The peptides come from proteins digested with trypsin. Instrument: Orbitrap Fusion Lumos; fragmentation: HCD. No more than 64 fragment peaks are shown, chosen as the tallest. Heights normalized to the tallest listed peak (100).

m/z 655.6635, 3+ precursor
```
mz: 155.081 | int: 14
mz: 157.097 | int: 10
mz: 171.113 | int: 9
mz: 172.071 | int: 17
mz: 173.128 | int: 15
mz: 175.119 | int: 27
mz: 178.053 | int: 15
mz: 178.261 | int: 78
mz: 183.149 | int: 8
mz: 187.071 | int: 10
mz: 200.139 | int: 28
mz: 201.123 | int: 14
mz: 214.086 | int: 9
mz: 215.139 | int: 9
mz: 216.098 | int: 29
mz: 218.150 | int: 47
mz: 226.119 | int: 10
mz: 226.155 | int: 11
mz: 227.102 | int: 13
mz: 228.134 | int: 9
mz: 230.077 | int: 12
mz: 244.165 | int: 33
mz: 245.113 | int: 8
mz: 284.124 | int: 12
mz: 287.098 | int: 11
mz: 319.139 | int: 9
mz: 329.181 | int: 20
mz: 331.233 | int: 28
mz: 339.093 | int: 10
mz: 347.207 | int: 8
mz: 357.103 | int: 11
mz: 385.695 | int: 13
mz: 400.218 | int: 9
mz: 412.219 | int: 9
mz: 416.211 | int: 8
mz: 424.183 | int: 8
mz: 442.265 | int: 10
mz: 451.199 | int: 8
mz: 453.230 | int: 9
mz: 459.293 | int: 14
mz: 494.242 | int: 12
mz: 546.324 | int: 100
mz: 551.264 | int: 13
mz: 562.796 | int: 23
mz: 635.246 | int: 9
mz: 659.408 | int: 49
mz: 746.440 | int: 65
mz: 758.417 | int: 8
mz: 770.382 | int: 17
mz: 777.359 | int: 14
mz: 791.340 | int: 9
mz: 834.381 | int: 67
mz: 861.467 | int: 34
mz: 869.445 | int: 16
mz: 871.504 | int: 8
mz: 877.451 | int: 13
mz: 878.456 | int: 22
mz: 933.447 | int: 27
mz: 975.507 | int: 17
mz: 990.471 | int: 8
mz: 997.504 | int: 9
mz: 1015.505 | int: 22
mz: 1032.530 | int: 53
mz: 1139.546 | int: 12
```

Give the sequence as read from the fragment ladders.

With m/z 655.6635 and charge 3+, the precursor has a neutral mass of 1963.969 Da.

y ladder (C-terminus first), start = water + proton (19.018):
y2 218.150: +199.132 = maybe A + K; order not shown
y3 331.233: +113.083 = L/I
y4 459.293: +128.060 = Q
y5 546.324: +87.031 = S
y6 659.408: +113.084 = L/I
y7 746.440: +87.032 = S
y8 861.467: +115.027 = D
y9 975.507: +114.040 = N
y10 1032.530: +57.023 = G
Last y -> MH+ (whole peptide): 932.45 = a gap that this step does not resolve

b ions: N-terminus first, starting mass one proton (1.007):
b2 200.139: +199.132 = maybe A + K; order not shown
b3 347.207: +147.068 = F
b4 494.242: +147.035 = M(+15.99)
b5 551.264: +57.022 = G
b7 777.359: +226.095 = maybe E + P; order not shown
b8 834.381: +57.022 = G
b9 933.447: +99.066 = V
b10 990.471: +57.024 = G

Together the steps give <199.132>FM[+15.9949]G<226.095>GVGNDSLSQL<199.132>, with each open stretch written as its mass. Mass does not tell L from I, so L stands for either.

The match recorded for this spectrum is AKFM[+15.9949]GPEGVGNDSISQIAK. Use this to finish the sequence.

AK weighs 199.132, for the gap of 199.132.
PE weighs 226.095, for the gap of 226.095.
AK weighs 199.132, for the gap of 199.132.
Peptide mass: 1963.967 Da (calculated).

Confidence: 0.99
Explained peaks: 218.150 [y2]; 331.233 [y3]; 459.293 [y4]; 546.324 [y5]; 659.408 [y6]; 746.440 [y7]; 861.467 [y8]; 975.507 [y9]; 1032.530 [y10]; 200.139 [b2]; 347.207 [b3]; 494.242 [b4]; 551.264 [b5]; 777.359 [b7]; 834.381 [b8]; 933.447 [b9]; 990.471 [b10]; 201.123 [y2-NH3]; 442.265 [y4-NH3]; 1015.505 [y10-NH3]; 770.382 [b8-CH4SO]; 869.445 [b9-CH4SO]; 155.081 [int(GP)]; 157.097 [int(GV)]; 172.071 [int(GN)]; 187.071 [int(EG)]; 216.098 [int(SQ)]; 227.102 [int(PE)]; 230.077 [int(ND)]; 284.124 [int(GPE)]; 287.098 [int(GND)]; 329.181 [int(ISQ)]; 400.218 [int(SQIA)]; 416.211 [int(SISQ)]